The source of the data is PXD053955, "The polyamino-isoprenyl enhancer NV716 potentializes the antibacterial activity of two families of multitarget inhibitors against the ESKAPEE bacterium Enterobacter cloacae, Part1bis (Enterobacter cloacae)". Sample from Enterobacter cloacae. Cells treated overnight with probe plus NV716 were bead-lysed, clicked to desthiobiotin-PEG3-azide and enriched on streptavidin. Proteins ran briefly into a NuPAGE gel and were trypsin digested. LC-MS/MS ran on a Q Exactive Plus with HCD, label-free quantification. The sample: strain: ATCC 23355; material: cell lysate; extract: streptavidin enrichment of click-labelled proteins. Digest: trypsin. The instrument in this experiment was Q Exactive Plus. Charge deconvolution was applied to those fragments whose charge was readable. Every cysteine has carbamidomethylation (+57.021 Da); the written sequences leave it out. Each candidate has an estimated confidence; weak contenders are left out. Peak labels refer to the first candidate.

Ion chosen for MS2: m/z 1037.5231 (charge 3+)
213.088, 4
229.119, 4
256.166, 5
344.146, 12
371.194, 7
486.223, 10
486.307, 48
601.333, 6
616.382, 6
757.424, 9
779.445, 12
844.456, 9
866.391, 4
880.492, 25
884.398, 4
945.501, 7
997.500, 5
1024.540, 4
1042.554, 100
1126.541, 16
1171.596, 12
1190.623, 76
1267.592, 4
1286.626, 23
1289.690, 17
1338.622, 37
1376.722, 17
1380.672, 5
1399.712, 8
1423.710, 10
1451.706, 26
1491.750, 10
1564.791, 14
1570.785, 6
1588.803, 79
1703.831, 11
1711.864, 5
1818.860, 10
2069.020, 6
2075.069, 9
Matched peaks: {"y4": 486.307, "y5 +D": 601.333, "y7 +GV": 757.424, "y8 +S": 844.456, "y9 +T": 945.501, "y10 +P": 1042.554, "y11 +E": 1171.596, "y12 +D": 1286.626, "y13 +L": 1399.712, "b9": 997.500, "b10 +E": 1126.541, "b12 +PD": 1338.622, "b13 +I": 1451.706, "b14 +L": 1564.791, "b15 +F": 1711.864, "b18 +LDE": 2069.020, "y10-H2O": 1024.540, "a13": 1423.710, "int(PD)": 213.088, "int(DI)": 229.119, "int(ALA)": 256.166}
Leading candidate: LALACSLMHEPDILFLDEPTSGVDPLTR - 50% / LALACSLMHEPDILFLDEPTSGVDPITR - 50%
The I/L forms fit the peaks equally well.
Precursor neutral mass: 3109.547 Da